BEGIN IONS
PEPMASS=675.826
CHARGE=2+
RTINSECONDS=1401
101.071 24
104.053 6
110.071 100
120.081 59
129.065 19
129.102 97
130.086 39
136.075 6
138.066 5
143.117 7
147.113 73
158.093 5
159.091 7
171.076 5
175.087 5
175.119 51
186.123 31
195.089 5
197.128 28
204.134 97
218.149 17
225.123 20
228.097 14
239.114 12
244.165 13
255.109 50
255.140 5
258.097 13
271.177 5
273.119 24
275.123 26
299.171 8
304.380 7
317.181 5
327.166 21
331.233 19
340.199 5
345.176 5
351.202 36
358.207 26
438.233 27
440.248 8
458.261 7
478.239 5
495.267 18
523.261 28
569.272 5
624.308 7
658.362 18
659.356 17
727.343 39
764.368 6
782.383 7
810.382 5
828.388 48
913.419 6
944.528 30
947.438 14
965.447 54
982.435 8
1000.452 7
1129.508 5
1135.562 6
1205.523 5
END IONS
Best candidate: GASGIHTGTMSFGK
Chance of being right: 99%
Could also be: -
Molecular formula: C57H91N17O19S | Calculated monoisotopic mass: 1349.6398 Da | Intensity explained: 69% | Cleavages seen: 11 of 13 | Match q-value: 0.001 | Neutral mass: 1349.637 Da | Termini: one end was not made by the enzyme | Residues the ladder does not order: G1-A2, G8-T9
Labelled peaks: 147.113: y1 | 204.134: y2 | 351.202: y3 | 438.233: y4 | 569.272: y5 | 727.343: y7 | 828.388: y8 | 965.447: y9 | 1135.562: y11 | 129.065: b2 | 273.119: b4 | 523.261: b6 | 624.308: b7 | 782.383: b9 | 913.419: b10 | 1000.452: b11 | 129.102: y1-H2O | 130.086: y1-NH3 | 186.123: y2-H2O | 810.382: y8-H2O | 947.438: y9-H2O | 255.109: b4-H2O | 764.368: b9-H2O | 982.435: b11-H2O | 1129.508: b12-H2O | 101.071: a2 | 495.267: a6 | 239.114: int HT | 104.053: imm(M) | 110.071: imm(H) | 120.081: imm(F)

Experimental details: The sample was sourced from Prorocentrum donghaiense. Experimental condition: material: cells (field phytoplankton); setting: coastal sea, dinoflagellate bloom area; extract: tryptic peptides, high-pH reversed-phase fraction. Digested with trypsin. Acquisition: HCD on Q Exactive HF.